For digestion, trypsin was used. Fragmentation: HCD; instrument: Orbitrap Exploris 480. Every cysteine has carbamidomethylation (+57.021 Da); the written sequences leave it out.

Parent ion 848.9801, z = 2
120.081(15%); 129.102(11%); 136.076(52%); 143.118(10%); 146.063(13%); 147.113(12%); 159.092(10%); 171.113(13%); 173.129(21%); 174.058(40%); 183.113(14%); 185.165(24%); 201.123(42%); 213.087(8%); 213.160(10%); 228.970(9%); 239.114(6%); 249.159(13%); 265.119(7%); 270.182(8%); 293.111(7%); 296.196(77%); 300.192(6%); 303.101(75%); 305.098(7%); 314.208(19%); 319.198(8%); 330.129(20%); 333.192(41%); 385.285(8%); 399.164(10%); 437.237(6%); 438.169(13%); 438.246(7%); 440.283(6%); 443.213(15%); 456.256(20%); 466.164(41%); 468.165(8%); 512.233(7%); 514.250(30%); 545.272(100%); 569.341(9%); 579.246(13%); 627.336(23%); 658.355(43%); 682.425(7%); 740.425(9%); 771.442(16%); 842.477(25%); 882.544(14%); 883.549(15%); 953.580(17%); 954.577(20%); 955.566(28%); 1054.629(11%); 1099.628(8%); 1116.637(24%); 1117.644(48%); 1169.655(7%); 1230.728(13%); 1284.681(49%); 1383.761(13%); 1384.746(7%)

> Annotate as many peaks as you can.
129.102 is y1-H2O | 147.113 is y1 | 159.092 is imm W | 173.129 is a2 | 183.113 is b2-H2O | 185.165 is internal LV-CO | 201.123 is b2 | 213.087 is internal PD | 213.160 is internal LV | 296.196 is b3-H2O | 300.192 is internal SLV | 314.208 is b3 | 330.129 is internal VN[+0.9840]D | 333.192 is y2 | 399.164 is internal PDW | 443.213 is internal LVN[+0.9840]D | 545.272 is y4 | 658.355 is y5 | 771.442 is y6 | 842.477 is y7 | 955.566 is y8 | 1054.629 is y9 | 1169.655 is y10 | 1284.681 is y11 | 1383.761 is y12

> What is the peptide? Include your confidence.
{"ISLVN[+0.9840]DVLAILPDWK": "99%"}

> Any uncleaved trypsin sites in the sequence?
None were missed.

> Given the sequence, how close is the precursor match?
Error in ppm: +0.5 (calculated m/z 848.9796).

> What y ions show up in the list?
y1, y2, y4, y5, y6, y7, y8, y9, y10, y11 and y12.

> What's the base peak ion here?
m/z 545.272: y4, the last 4 residues (PDWK), charge 1+.